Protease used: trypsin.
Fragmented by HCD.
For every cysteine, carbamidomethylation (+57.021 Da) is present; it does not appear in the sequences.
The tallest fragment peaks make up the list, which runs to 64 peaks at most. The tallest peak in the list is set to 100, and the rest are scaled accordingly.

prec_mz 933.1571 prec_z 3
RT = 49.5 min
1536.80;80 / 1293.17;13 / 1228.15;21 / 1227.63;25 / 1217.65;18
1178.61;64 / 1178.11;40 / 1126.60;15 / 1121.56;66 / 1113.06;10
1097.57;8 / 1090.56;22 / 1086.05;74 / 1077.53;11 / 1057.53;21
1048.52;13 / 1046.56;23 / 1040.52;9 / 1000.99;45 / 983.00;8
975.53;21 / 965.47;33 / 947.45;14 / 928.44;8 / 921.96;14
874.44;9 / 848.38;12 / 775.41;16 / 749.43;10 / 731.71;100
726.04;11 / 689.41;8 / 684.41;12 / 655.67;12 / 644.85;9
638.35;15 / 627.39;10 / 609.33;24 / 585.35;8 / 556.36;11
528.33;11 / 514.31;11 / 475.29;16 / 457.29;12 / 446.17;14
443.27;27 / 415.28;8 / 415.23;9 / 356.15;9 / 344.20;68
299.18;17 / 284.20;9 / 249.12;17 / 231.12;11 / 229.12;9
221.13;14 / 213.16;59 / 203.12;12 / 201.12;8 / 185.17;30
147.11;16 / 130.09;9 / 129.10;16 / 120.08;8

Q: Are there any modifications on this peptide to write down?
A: Yes. What should be reported: deamidation on N18.

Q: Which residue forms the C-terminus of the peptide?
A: K (lysine).

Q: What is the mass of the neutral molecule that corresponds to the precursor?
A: 2796.449 Da, found by subtracting 1.00728 from the m/z and multiplying the difference by 3.

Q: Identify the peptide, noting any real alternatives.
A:
- VLMVLAGLASSTADIQHN[+0.9840]TVHYGSALK: 0.99

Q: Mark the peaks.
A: 129.10 [y1-H2O], 130.09 [y1-NH3], 147.11 [y1], 185.17 [a2], 201.12 [y4-NH3++], 203.12 [internal MV-CO], 213.16 [b2], 229.12 [internal DI], 231.12 [internal MV], 284.20 [internal VLA], 344.20 [b3], 415.28 [a4], 443.27 [b4], 457.29 [internal LMVL], 475.29 [y5], 556.36 [b5], 627.39 [b6], 638.35 [y6], 684.41 [b7], 775.41 [y7], 921.96 [y17++], 965.47 [y18++], 975.53 [y9], 1000.99 [y19++], 1057.53 [y20++], 1077.53 [y21-NH3++], 1086.05 [y21++], 1090.56 [y10], 1113.06 [y22-NH3++], 1121.56 [y22++], 1178.11 [y23++], 1178.61 [y23++ 13C], 1227.63 [y11], 1293.17 [y25++]

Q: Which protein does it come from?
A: Carbohydrate sulfotransferase 8 (CHST8, Q9H2A9), residues 208 to 234.

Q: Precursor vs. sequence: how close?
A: Theory gives m/z 933.1566; the error is then +0.5 ppm.